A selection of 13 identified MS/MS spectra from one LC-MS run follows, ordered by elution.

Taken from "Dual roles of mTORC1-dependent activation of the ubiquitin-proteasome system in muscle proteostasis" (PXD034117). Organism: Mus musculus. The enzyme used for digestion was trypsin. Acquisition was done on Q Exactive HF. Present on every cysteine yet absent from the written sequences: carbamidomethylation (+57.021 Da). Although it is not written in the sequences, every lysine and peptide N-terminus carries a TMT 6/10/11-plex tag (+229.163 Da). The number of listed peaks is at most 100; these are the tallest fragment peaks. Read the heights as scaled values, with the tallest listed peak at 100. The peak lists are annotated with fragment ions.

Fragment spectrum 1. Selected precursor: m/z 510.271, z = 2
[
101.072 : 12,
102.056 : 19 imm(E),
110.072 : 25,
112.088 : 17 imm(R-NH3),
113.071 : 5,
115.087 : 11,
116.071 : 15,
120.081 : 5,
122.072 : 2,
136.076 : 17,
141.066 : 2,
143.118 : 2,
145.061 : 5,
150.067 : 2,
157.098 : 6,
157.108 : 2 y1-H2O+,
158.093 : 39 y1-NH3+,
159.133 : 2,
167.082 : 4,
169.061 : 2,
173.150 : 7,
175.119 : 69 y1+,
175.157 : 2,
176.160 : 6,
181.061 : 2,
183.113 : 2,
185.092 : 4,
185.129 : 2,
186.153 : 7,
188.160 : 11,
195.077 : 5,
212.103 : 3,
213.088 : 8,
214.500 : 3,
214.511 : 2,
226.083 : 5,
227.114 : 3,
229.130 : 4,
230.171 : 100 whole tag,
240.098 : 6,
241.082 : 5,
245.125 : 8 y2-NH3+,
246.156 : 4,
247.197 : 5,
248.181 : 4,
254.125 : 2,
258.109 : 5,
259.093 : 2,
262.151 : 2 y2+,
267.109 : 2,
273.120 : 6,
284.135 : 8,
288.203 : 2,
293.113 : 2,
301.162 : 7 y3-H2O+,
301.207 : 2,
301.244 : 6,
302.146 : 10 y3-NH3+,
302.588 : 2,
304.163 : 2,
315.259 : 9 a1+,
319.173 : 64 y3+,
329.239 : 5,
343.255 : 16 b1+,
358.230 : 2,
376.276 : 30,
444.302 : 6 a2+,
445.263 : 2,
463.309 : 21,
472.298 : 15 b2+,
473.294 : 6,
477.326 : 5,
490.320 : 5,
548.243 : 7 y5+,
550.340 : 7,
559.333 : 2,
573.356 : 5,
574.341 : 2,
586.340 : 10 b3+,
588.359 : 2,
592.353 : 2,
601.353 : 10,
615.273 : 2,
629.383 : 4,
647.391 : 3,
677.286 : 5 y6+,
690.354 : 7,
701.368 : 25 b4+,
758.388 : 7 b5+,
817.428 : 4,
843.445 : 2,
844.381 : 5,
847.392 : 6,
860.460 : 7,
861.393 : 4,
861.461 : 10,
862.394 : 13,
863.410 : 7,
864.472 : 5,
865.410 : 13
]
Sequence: LENDGSR, probability 0.99

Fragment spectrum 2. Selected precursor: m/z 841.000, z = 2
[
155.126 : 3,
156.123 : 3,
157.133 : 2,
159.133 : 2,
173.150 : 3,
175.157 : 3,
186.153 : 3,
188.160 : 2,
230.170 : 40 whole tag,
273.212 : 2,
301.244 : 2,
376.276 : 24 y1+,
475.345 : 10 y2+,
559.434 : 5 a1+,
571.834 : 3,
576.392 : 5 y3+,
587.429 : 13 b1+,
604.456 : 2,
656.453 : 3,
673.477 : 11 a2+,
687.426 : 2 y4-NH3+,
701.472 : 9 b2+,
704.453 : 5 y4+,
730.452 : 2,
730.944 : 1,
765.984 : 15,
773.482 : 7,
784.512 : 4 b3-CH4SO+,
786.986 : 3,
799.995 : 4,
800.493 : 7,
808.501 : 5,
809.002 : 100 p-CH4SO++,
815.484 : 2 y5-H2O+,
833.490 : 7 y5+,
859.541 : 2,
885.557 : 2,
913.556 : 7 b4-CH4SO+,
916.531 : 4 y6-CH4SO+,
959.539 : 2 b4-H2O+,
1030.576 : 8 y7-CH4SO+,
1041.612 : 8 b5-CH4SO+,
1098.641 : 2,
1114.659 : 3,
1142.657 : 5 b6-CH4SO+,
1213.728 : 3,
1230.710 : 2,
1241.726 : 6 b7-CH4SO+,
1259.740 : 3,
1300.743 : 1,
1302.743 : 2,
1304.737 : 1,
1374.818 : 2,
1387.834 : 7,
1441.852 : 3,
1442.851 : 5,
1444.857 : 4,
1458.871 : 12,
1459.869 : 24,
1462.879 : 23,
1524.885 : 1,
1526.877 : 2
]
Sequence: KNM(ox)EQTVK, probability 0.99

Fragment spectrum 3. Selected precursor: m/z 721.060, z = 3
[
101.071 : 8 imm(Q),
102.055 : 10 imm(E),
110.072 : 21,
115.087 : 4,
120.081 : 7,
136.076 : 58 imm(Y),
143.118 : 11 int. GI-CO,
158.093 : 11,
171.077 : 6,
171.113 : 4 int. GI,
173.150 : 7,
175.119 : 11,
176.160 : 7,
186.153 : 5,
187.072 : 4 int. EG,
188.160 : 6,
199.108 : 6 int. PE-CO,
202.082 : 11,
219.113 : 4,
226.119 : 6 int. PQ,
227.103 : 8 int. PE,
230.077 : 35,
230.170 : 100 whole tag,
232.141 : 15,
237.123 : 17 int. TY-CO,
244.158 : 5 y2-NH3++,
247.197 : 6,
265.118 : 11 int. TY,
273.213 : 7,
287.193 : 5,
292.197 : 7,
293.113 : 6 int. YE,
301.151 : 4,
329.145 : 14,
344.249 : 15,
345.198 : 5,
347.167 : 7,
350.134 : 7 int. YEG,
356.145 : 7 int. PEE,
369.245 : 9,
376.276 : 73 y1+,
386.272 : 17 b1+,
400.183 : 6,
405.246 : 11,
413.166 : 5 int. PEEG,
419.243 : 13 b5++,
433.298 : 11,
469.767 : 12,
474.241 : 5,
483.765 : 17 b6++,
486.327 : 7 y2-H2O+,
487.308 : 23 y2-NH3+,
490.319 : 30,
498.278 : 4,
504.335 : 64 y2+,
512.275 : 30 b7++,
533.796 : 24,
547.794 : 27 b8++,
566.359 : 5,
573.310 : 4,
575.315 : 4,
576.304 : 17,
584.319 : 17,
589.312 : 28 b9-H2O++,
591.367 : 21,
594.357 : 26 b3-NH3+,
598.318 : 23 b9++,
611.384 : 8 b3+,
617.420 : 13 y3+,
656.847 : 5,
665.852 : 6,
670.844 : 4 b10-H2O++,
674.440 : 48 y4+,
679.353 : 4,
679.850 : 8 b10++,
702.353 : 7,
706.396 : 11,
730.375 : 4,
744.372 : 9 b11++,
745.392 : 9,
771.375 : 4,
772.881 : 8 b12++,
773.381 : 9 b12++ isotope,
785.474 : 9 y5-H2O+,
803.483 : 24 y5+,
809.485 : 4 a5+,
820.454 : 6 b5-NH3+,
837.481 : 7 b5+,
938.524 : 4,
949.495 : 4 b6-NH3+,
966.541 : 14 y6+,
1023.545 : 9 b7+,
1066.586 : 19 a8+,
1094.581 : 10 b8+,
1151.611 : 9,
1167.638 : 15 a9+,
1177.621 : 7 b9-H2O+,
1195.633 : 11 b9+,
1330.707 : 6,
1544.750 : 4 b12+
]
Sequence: RPQPEEGATYEGIQK, probability 0.99

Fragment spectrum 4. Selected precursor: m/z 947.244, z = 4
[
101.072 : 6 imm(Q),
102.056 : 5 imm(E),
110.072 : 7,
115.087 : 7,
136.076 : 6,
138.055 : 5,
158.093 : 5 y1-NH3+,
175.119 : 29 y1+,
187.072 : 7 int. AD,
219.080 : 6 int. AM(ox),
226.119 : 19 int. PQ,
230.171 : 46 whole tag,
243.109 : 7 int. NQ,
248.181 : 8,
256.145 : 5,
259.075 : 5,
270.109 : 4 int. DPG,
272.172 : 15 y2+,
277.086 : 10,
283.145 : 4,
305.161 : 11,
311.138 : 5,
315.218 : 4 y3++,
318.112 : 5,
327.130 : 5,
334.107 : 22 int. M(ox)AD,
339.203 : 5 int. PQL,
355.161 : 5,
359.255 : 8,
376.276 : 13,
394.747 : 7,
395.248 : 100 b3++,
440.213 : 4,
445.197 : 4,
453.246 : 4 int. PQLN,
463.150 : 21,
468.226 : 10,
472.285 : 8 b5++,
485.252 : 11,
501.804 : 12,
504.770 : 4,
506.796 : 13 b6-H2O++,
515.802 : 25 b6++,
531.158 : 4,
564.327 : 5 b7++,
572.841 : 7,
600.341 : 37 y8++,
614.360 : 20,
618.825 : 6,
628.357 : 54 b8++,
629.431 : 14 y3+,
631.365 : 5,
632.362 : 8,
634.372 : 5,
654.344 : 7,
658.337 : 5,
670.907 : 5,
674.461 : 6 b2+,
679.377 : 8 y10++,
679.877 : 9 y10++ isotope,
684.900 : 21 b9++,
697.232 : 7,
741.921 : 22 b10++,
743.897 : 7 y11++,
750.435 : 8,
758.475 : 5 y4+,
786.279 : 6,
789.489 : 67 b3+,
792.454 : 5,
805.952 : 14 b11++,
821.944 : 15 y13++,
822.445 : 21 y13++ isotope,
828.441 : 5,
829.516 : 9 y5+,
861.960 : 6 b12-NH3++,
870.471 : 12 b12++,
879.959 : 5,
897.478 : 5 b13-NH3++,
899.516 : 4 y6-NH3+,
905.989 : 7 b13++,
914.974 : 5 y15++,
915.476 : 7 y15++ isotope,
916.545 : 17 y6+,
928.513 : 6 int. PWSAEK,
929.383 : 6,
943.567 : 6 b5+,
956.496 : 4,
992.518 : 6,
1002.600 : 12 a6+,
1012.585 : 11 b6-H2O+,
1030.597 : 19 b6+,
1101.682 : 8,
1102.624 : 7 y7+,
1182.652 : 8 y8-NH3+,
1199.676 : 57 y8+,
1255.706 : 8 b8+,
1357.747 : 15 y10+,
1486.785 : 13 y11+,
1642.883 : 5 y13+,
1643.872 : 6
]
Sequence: SKDPGSPQLNQEAM(ox)ADGVEGTPWSAEKPR, probability 0.99

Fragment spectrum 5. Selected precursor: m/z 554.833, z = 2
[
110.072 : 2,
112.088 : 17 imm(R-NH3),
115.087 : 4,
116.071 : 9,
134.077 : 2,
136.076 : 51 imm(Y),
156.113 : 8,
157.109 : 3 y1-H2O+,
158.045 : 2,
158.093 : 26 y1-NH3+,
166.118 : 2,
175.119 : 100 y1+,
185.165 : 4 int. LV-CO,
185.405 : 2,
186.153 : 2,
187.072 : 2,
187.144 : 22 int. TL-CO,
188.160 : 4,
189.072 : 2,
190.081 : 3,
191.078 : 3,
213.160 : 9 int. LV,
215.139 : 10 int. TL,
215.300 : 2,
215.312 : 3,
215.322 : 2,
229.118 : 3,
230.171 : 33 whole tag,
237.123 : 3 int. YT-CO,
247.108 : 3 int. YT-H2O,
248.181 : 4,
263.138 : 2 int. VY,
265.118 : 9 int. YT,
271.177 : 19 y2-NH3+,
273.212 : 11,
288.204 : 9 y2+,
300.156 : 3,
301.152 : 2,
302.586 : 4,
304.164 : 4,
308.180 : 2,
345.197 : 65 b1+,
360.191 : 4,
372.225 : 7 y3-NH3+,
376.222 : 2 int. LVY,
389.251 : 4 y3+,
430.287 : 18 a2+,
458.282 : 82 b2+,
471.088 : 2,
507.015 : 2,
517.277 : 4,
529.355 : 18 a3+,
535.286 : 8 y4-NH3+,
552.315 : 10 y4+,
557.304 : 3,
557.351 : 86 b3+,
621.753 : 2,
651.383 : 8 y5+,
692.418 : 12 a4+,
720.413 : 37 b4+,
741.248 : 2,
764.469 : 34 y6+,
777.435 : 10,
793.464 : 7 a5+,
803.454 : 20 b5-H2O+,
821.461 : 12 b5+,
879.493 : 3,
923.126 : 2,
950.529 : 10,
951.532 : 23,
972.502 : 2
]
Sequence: DLVYTLR, probability 0.99

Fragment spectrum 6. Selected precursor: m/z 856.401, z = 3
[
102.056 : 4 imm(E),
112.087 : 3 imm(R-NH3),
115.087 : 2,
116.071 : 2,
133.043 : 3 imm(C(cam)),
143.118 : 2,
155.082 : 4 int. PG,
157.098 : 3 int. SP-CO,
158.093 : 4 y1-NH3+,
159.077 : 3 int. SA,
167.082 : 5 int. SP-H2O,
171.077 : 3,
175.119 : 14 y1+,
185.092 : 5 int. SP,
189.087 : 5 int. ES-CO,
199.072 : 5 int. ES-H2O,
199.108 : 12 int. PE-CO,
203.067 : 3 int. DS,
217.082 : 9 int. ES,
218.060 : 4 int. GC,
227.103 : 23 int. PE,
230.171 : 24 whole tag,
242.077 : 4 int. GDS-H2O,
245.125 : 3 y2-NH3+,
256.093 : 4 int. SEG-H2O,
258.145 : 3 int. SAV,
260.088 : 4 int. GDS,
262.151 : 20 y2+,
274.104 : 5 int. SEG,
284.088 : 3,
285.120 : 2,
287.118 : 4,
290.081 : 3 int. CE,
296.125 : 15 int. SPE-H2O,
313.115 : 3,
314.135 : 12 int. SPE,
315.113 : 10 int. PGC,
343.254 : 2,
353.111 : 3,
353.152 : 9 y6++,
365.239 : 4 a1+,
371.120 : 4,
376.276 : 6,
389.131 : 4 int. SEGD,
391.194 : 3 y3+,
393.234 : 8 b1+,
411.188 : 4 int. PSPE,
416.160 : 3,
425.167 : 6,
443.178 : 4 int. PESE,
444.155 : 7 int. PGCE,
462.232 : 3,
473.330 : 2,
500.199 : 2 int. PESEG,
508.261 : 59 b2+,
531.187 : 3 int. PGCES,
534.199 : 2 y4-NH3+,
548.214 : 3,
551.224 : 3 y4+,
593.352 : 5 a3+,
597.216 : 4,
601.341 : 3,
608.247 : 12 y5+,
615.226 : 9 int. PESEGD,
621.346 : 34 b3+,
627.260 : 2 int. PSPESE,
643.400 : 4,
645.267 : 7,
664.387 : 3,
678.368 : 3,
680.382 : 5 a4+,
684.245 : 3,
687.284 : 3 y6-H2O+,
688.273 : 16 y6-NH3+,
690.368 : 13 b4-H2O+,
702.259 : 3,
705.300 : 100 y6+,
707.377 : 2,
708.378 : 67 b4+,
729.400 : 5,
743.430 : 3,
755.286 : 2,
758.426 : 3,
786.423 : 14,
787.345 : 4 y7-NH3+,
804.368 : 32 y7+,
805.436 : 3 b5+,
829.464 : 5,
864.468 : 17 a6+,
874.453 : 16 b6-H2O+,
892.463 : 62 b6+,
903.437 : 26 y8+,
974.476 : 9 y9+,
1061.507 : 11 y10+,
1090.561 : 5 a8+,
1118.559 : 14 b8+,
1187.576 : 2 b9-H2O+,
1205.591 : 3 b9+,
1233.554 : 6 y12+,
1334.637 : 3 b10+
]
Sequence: YDISPSPESEGDSAVVPGCESR, probability 0.99

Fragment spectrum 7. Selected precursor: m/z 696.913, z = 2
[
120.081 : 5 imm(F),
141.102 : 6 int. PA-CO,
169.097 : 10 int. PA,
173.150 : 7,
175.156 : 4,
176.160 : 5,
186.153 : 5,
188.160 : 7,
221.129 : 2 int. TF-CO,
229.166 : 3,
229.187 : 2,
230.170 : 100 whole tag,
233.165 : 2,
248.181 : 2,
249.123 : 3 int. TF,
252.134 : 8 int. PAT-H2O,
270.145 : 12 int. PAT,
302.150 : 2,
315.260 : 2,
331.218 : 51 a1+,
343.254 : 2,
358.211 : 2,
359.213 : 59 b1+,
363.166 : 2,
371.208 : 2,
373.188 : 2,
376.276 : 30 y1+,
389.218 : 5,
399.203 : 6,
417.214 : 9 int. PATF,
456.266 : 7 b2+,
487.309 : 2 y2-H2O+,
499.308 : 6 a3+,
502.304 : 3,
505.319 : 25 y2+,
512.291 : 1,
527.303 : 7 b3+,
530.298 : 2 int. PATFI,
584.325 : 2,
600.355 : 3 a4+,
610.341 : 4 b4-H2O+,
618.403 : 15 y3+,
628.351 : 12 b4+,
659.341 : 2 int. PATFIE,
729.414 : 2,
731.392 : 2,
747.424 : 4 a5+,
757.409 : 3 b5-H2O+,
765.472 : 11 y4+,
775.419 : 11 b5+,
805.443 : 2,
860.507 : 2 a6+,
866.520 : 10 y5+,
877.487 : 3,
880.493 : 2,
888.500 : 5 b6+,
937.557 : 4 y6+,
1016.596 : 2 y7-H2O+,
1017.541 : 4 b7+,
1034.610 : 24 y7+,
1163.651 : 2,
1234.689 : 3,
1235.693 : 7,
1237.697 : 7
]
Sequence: EPATFIEK, probability 0.99

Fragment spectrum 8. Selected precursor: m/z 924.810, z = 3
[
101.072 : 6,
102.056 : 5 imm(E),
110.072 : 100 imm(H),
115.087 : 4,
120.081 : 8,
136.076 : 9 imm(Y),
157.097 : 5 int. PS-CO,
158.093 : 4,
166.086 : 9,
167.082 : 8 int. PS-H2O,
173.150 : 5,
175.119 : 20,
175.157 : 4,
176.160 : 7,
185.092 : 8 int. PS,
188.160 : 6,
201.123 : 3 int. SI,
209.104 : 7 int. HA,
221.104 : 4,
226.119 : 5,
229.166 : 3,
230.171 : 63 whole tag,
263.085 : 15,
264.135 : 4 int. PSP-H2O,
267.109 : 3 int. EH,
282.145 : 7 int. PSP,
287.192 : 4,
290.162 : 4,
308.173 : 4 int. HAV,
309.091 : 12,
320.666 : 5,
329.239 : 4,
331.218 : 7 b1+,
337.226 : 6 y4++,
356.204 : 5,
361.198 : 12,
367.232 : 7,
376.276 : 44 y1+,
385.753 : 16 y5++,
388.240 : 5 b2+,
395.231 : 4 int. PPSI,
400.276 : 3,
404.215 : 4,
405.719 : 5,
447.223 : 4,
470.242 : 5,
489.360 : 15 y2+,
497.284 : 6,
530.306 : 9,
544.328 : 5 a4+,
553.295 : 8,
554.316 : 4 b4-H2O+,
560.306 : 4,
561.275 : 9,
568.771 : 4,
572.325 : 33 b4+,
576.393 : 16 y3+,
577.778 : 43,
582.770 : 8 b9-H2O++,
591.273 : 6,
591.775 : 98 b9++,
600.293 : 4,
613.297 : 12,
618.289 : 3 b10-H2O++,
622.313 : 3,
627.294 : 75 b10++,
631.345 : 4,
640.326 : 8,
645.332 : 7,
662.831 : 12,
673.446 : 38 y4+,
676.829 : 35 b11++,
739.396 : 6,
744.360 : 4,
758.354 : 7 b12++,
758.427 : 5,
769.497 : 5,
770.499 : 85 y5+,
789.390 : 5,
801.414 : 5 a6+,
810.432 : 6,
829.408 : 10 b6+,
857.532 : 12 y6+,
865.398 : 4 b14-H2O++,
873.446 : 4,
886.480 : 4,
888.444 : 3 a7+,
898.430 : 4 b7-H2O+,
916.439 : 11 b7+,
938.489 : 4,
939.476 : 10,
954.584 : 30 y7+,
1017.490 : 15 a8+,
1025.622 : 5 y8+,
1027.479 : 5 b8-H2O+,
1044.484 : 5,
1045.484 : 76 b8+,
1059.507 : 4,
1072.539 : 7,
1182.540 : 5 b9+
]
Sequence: TGPSPCSEHAVYMTAPSPPSIK, probability 0.99
Looks chimeric with: GCLANQADLDAEWR, charge 2, m/z 924.45; its peaks: 175.119 is y1+; 361.198 is y2+; 447.223 is b2+; 560.306 is b3+; 561.275 is y4+; 631.345 is b4+; 789.390 is y6+; 873.446 is b6+; 1059.507 is b8+

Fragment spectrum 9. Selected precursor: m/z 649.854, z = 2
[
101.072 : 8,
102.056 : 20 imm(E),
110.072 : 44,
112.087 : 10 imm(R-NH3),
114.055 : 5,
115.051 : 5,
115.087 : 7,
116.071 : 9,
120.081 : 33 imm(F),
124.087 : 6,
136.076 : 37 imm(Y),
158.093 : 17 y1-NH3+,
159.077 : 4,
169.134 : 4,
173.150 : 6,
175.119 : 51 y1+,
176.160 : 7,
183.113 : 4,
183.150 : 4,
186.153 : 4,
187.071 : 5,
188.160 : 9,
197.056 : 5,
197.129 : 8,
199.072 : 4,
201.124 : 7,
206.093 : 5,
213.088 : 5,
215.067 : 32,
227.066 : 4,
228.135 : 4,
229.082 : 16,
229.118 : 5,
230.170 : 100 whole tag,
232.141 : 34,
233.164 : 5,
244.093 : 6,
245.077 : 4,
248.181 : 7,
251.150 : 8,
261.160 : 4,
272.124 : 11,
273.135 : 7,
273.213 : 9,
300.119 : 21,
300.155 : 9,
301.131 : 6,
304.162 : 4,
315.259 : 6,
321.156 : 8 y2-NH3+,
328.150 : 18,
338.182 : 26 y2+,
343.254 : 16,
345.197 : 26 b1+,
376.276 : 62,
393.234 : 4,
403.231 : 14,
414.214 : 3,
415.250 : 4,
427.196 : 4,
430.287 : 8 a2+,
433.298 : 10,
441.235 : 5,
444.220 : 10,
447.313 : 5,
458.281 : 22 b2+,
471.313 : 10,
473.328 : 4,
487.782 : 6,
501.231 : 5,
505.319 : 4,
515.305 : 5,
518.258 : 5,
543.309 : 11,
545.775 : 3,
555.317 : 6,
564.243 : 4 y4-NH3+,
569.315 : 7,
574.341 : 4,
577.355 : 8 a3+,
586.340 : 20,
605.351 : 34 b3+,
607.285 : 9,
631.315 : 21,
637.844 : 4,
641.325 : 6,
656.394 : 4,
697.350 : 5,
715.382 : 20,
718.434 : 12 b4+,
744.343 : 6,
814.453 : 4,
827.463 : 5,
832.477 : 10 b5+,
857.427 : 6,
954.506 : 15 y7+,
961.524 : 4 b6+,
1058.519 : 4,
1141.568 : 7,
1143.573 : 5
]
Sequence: DLFINEYR, probability 0.99

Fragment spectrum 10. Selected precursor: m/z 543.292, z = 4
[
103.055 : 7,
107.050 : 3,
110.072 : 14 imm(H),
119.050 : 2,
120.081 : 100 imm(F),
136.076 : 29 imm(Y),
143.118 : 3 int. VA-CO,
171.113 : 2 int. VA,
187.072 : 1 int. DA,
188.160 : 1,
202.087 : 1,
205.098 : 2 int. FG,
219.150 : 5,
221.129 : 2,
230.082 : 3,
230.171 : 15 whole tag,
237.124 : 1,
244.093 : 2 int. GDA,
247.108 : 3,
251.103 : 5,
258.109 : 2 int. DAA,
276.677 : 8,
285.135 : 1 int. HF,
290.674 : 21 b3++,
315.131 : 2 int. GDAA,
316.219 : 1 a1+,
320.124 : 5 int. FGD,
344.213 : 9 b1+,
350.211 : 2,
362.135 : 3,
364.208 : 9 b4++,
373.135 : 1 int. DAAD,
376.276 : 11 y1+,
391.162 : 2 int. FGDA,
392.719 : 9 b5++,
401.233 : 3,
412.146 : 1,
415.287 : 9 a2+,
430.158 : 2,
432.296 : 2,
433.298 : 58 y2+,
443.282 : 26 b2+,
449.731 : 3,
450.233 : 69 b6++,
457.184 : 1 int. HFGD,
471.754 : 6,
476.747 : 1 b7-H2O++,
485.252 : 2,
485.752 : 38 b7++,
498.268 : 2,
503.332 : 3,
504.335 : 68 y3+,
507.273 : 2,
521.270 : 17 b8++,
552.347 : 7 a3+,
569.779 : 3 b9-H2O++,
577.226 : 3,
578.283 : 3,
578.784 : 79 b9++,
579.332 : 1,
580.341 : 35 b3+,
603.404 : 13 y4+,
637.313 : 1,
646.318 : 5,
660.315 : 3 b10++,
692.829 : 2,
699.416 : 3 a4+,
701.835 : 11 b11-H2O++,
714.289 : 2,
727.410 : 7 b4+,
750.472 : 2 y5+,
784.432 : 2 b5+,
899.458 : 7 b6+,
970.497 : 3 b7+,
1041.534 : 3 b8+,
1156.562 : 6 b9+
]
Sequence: NVHFGDAADYTFVAGK, probability 0.99

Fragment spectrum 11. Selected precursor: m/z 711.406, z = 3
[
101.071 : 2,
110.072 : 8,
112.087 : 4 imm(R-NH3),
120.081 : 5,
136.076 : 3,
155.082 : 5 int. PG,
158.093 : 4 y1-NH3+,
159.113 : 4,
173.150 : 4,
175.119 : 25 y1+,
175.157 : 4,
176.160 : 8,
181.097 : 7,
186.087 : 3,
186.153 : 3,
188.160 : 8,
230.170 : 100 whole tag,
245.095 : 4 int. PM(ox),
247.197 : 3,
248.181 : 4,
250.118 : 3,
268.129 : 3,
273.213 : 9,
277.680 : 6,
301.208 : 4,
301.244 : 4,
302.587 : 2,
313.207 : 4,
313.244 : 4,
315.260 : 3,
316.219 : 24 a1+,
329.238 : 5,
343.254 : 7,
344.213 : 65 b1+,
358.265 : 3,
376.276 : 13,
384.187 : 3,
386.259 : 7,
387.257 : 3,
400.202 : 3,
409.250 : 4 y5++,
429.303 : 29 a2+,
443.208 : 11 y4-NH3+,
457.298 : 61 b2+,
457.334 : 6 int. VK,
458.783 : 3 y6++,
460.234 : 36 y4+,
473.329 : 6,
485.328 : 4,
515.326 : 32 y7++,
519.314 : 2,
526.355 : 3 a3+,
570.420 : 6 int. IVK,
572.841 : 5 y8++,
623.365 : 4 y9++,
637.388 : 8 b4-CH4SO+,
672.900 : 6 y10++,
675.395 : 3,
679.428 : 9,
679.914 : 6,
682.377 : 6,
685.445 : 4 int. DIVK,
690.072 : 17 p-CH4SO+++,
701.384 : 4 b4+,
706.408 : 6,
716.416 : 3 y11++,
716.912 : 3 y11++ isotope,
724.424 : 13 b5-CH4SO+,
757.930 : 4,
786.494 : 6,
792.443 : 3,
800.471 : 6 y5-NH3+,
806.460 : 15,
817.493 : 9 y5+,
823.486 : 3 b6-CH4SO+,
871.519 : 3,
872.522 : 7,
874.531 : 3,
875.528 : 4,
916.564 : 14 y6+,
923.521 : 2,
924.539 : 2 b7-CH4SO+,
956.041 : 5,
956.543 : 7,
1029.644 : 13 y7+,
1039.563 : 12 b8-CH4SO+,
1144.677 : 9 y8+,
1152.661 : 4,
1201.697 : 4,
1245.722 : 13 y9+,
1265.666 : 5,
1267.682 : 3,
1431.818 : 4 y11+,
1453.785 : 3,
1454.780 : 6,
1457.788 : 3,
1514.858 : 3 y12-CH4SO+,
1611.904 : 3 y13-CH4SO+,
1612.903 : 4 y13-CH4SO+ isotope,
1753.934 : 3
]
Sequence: NLPM(ox)SVTDIVKPGMR, probability 0.99

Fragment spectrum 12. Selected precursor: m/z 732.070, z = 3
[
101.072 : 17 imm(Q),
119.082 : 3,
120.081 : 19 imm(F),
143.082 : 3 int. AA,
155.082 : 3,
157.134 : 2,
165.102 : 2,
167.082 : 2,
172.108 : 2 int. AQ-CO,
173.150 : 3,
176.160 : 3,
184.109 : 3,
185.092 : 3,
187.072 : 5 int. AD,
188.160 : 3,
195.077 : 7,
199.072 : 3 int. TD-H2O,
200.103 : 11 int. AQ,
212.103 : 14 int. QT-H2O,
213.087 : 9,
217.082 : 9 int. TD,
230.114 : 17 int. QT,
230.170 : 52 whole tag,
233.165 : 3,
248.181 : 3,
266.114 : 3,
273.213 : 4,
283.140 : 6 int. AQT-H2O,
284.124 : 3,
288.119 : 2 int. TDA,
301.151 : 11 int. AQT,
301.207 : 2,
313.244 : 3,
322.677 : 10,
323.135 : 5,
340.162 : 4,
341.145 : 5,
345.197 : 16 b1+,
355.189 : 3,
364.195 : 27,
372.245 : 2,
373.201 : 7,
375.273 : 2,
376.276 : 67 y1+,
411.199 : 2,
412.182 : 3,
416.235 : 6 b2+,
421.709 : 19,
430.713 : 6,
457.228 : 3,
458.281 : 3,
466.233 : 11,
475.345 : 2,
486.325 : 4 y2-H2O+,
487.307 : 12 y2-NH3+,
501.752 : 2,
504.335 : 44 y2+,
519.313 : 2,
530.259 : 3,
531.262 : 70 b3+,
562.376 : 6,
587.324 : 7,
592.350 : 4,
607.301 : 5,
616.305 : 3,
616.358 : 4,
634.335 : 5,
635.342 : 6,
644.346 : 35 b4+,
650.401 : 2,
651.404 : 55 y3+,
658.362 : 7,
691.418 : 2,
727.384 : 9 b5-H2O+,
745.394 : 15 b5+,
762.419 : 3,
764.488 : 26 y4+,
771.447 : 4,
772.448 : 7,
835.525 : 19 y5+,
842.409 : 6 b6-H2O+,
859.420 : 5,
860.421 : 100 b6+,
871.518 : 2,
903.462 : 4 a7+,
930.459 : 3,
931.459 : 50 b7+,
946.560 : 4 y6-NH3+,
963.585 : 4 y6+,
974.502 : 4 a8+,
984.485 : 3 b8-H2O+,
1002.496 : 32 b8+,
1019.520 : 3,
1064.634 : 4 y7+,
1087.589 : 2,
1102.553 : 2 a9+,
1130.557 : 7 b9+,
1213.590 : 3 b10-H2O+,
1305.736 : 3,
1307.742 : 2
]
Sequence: DADLTDAAQTQALFQK, probability 0.90
Looks chimeric with: DLEALVTDK, charge 2, m/z 731.43; its peaks: 458.281 is b2+; 587.324 is b3+; 592.350 is y3+; 658.362 is b4+; 691.418 is y4+; 771.447 is b5+

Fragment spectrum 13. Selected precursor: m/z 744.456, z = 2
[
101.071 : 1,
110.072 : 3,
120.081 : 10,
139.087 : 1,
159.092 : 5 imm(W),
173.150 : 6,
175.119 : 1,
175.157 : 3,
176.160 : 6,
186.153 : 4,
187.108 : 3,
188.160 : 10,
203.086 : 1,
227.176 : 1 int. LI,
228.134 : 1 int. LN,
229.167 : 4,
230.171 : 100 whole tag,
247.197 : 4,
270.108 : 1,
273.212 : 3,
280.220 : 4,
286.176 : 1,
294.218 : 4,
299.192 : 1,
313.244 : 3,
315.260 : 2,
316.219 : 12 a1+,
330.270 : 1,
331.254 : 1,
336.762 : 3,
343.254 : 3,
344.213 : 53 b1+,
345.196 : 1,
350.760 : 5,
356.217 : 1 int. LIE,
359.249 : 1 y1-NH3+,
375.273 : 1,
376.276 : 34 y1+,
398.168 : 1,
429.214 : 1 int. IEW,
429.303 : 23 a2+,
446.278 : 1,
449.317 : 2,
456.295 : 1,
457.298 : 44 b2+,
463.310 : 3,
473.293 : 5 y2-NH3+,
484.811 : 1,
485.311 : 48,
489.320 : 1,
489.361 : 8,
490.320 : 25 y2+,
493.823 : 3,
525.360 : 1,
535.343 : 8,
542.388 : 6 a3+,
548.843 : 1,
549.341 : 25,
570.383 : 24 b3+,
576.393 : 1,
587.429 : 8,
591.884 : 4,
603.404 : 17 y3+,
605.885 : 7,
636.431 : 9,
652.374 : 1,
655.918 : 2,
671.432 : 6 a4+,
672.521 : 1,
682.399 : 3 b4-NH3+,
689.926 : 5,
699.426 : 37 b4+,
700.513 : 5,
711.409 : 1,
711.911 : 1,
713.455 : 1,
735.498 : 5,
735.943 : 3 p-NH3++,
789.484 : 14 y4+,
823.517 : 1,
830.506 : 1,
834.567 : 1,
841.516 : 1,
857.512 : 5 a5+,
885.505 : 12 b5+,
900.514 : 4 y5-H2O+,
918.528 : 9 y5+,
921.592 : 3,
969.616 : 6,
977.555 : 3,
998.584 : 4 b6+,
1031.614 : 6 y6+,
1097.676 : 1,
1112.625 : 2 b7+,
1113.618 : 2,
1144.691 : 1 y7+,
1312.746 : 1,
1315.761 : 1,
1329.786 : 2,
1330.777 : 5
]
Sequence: NLIEWLNK, probability 0.99
Looks chimeric with: KIPGDQIVSVVFIK, charge 3, m/z 744.15; its peaks: 489.361 is y2+; 636.431 is y3+; 700.513 is b2+; 735.498 is y4+; 834.567 is y5+; 921.592 is y6+; 969.616 is b5+; 1097.676 is b6+